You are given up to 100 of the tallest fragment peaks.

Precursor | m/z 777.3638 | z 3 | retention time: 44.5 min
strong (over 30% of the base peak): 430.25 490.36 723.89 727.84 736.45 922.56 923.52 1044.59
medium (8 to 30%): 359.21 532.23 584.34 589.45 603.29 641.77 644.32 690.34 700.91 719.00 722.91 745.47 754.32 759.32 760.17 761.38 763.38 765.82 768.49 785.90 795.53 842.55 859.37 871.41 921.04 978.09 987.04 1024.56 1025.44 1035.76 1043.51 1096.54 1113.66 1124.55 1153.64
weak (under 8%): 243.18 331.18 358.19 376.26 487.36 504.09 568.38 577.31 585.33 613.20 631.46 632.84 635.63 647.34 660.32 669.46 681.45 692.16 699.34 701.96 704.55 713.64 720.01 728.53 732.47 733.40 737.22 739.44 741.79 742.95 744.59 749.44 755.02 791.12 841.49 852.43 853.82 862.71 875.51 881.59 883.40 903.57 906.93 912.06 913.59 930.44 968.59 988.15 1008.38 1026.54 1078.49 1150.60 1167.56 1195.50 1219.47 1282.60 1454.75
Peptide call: NQDEC[+57.0215]IVALHDC[+57.0215]NGDVNK[+229.1629], probability 99%
Modifications: carbamidomethylation on C5, carbamidomethylation on C12 and a TMT 6/10/11-plex tag on K18
Share of listed intensity explained: 45%
From protein: Ubiquitin-associated protein 2 (UBAP2, Q5T6F2)
Order taken from the database: N1-Q2, D11-C12, N13-G14
What each peak is:
y1 376.26
y2 490.36
y3 589.45
y4 704.55
y6 875.51
y8 1150.60
y9++ 644.32
y10++ 700.91
y11++ 736.45
y13++ 842.55
y14++ 922.56
y15++ 987.04
y16++ 1044.59
b2 243.18
b3 358.19
b4 487.36
b5 647.34
b6 760.17
b7 859.37
b8 930.44
b9 1043.51
b15++ 871.41
b16++ 921.04
y1-NH3 359.21
b7-H2O 841.49
b9-H2O 1025.44
y9+++ or b7++ 430.25
b17++ or y15-H2O++ 978.09
y7 or y16-H2O++ 1035.76

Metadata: The sample material stems from Homo sapiens. The sample: run type: fraction series; strain: Jurkat; material: cells; health: T-cell acute lymphoblastic leukemia cell line; time: 4 hours; tmt channels: vehicle (DMSO) x3, ALV1 1 µM, ALV2 1 µM; fraction: 23. The protease here was trypsin. For these measurements the instrument was Orbitrap Fusion Lumos and fragmentation was done by CID. Fragment masses are of low resolution, good to about 0.5 m/z.